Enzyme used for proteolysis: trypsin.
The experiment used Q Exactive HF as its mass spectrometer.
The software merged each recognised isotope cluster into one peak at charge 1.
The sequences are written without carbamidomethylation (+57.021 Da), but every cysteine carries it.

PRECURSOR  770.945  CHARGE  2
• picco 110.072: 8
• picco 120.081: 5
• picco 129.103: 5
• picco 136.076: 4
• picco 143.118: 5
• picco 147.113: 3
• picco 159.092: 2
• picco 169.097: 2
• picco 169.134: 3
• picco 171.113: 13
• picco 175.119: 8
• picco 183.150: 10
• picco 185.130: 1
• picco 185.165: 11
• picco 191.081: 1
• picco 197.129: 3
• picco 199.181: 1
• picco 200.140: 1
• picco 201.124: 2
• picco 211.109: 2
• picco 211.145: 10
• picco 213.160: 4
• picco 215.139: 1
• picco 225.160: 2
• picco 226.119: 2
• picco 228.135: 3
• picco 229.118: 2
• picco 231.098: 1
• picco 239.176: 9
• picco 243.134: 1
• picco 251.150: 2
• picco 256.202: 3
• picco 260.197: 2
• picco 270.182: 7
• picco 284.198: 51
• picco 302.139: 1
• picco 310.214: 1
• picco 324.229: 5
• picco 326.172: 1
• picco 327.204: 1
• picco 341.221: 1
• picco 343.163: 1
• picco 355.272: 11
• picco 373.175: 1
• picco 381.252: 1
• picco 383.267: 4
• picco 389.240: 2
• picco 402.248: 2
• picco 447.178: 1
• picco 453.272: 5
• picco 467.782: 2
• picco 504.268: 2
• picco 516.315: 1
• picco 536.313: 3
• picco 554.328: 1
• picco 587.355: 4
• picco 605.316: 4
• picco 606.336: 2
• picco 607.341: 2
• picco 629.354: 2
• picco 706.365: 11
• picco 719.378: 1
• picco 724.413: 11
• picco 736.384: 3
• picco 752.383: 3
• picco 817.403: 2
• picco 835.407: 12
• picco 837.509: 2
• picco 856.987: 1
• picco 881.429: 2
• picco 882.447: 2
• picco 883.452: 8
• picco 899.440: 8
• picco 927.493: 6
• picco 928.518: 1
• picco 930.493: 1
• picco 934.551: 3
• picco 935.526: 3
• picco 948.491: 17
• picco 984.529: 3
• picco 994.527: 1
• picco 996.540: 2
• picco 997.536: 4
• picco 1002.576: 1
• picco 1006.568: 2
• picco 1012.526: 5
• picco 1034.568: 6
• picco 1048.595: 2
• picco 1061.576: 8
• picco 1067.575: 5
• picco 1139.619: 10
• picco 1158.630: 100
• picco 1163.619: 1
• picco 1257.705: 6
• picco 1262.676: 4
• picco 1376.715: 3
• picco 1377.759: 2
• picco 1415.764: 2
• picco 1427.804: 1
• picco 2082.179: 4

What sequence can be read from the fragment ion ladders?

From precursor m/z 770.945 and charge 2+, the neutral mass comes to 1539.875 Da.

Here is the y series, read from the C-terminus and starting from water plus a proton (19.018):
y1 147.113: +128.095 = K
y2 260.197: +113.084 = L/I
y3 389.240: +129.043 = E
y4 504.268: +115.028 = D
y5 605.316: +101.048 = T
y6 706.365: +101.049 = T
y7 835.407: +129.042 = E
y8 948.491: +113.084 = L/I
y9 1061.576: +113.085 = L/I
y10 1158.630: +97.054 = P
y11 1257.705: +99.075 = V
y13 1427.804: +170.099 = maybe A + V, or G + L/I; order not shown
From the last y ion up to MH+: 113.08 = L/I

b ions read from the N-terminal end; the starting point is a proton (1.007):
b2 171.113: +170.106 = maybe A + V, or G + L/I; order not shown
b3 284.198: +113.085 = L/I
b4 383.267: +99.069 = V

Given the precursor mass, the b ion at 171.113 and the y ion at 1427.804 break bonds that are 57.03 apart: G

It matches IGIVPLLETTDELK, which is 1539.876 Da by calculation. The steps do not tell L from I, so the letters chosen there are not shown by the ladders.

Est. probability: 99%
Annotation:
mz,ion
129.103,y1-H2O
143.118,a2
147.113,y1
169.134,VP-CO internal
171.113,b2
183.150,PL-CO internal
185.165,IV-CO internal
197.129,VP internal
211.145,PL internal
213.160,IV internal
215.139,LE-CO internal
231.098,ET internal
243.134,LE internal
256.202,a3
260.197,y2
270.182,GIV internal
284.198,b3
310.214,IVP internal
324.229,PLL internal
355.272,a4
383.267,b4
389.240,y3
453.272,PLLE internal
504.268,y4
605.316,y5
629.354,y11 2+
706.365,y6
817.403,y7-H2O
835.407,y7
948.491,y8
1061.576,y9
1158.630,y10
1257.705,y11
1427.804,y13